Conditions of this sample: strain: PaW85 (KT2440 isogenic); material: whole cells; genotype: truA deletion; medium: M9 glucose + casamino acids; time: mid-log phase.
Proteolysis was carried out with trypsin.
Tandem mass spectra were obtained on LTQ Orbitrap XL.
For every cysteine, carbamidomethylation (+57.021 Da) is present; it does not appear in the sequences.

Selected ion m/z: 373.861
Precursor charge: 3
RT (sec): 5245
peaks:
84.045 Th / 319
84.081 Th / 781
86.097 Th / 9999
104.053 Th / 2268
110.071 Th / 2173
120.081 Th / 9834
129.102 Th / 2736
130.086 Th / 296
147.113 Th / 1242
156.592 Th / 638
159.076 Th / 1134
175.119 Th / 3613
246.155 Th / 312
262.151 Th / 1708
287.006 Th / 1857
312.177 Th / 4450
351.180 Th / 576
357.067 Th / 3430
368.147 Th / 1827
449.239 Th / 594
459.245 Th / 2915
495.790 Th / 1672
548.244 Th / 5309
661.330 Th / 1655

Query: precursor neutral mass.
Using (m/z − 1.00728) × 3, the mass is 1118.561 Da.

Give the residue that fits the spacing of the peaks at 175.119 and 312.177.
They sit 137.058 apart, and that matches histidine (H) (residue mass 137.059).

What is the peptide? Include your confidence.
FREDLFHR
Assignment confidence: very high
Lower-ranked matches: none in contention

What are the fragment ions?
imm E-H2O 84.045
imm L/I 86.097
imm H 110.071
imm F 120.081
y2++ 156.592
y1 175.119
y2 312.177
y3 459.245
b4 548.244
b5 661.330

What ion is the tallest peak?
m/z 86.097 is identified as imm L/I, representing the immonium ion of leucine or isoleucine.

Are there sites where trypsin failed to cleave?
Missed cleavage count: 1; located after R2.